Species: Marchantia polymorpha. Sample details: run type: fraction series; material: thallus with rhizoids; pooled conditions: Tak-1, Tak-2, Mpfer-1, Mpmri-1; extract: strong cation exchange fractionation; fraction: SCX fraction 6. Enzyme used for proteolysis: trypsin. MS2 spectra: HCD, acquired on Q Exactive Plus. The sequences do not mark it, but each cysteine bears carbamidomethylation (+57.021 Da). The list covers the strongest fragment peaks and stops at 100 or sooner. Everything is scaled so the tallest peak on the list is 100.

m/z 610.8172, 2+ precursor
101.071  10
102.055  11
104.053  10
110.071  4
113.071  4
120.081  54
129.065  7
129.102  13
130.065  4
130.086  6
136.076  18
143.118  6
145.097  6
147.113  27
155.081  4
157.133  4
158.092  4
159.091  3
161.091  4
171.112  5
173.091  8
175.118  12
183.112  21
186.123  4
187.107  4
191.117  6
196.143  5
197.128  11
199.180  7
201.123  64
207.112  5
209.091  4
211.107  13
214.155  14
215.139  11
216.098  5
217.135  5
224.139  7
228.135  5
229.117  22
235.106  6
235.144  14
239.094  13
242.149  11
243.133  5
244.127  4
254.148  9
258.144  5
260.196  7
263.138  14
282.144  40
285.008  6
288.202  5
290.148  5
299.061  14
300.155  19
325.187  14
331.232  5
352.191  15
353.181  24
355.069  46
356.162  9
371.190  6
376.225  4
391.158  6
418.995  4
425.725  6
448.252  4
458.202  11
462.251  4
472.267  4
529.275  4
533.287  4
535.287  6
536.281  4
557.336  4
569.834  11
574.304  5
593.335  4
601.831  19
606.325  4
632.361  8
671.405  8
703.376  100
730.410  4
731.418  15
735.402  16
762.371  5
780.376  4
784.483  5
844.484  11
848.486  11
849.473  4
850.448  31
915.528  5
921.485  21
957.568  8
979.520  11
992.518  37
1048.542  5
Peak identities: 147.113 [y1] | 448.252 [y3] | 535.287 [y4] | 606.325 [y5] | 703.376 [y6] | 352.191 [y6^2+] | 850.448 [y7] | 425.725 [y7^2+] | 921.485 [y8] | 992.518 [y9] | 229.117 [b2] | 300.155 [b3] | 371.190 [b4] | 129.102 [y1-H2O] | 130.086 [y1-NH3] | 211.107 [b2-H2O] | 282.144 [b3-H2O] | 353.181 [b4-H2O] | 102.055 [a1] | 201.123 [a2] | 143.118 [VA-CO internal] | 171.112 [VA internal] | 242.149 [VAA internal] | 290.148 [AAF internal] | 458.202 [PASW(+15.99) internal] | 120.081 [immonium F] | 159.091 [immonium W]
Assignment: EVAAFPASW(+15.99)VK [0.75]
Measured neutral mass: 1219.620 Da